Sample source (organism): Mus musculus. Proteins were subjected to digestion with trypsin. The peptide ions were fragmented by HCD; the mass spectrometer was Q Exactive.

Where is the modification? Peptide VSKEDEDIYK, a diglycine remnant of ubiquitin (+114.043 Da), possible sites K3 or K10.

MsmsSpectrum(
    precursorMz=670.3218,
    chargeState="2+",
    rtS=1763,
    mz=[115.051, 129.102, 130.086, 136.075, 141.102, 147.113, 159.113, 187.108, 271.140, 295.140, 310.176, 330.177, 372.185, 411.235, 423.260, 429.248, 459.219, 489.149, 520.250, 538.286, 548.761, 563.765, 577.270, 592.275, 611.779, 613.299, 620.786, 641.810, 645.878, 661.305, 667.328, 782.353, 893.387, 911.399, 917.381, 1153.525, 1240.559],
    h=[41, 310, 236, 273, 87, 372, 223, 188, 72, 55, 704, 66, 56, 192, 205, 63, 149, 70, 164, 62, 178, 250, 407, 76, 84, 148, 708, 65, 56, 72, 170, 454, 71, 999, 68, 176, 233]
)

ion(s): y2 at 310.176, y6 at 782.353 and y7 at 911.399 | fits: K3 | does not fit: K10. K3 bears the modification, and the peptide is VSK[+114.0429]EDEDIYK.

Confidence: secure
Fragment matches:
129.102 y1-H2O
130.086 y1-NH3
136.075 immonium Y
147.113 y1
159.113 a2
187.108 b2
310.176 y2
330.177 internal SK[+114.0429]
372.185 internal K[+114.0429]E
411.235 b3-H2O
423.260 y3
429.248 b3
459.219 internal SK[+114.0429]E
538.286 y4
577.270 y8^2+
611.779 y9-H2O^2+
620.786 y9^2+
667.328 y5
782.353 y6
893.387 y7-H2O
911.399 y7
917.381 b7
1153.525 y8
1240.559 y9